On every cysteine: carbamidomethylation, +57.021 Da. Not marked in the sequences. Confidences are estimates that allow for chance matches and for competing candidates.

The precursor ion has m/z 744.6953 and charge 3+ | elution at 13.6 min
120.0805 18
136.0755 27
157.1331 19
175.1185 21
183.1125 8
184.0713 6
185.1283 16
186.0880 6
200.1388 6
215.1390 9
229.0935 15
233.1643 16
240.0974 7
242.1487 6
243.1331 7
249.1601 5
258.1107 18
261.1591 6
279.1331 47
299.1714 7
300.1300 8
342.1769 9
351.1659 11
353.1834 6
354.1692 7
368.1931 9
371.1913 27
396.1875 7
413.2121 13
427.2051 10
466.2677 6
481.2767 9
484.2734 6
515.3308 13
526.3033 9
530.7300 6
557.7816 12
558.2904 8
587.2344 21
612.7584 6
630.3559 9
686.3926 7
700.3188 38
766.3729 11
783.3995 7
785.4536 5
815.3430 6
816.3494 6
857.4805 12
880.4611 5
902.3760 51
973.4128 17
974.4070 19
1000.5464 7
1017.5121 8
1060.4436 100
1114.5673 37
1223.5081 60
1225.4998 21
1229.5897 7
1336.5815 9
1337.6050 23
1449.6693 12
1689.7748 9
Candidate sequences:
1. LANNIQELLYSASDICHDR (0.99)
Formula: C94H150N28O33S
Precursor error: -0.0 ppm
Bond coverage: 15 of 18
Order not shown by the fragments: L1-A2, Q6-E7, H17-D18
Assigned peaks: 136.0755 = Imm-Y, 157.1331 = a2, 175.1185 = y1, 185.1283 = b2, 186.0880 = int. AN, 215.1390 = int. EL-CO, 229.0935 = int. NN, 242.1487 = int. IQ, 243.1331 = int. EL, 299.1714 = b3, 300.1300 = int. ANN, 342.1769 = int. NNI, 353.1834 = int. IQE-H2O, 371.1913 = int. IQE, 396.1875 = b4-NH3, 413.2121 = b4, 427.2051 = y3, 484.2734 = int. IQEL, 526.3033 = b5, 530.7300 = y9 2+, 587.2344 = y4, 700.3188 = y5, 766.3729 = b7-NH3, 783.3995 = b7, 815.3430 = y6, 902.3760 = y7, 973.4128 = y8, 1060.4436 = y9, 1223.5081 = y10, 1336.5815 = y11, 1449.6693 = y12

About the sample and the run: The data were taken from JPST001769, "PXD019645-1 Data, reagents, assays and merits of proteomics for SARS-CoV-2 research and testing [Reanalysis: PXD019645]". The proteins were cleaved with trypsin. Spectra were acquired on Orbitrap Fusion Lumos.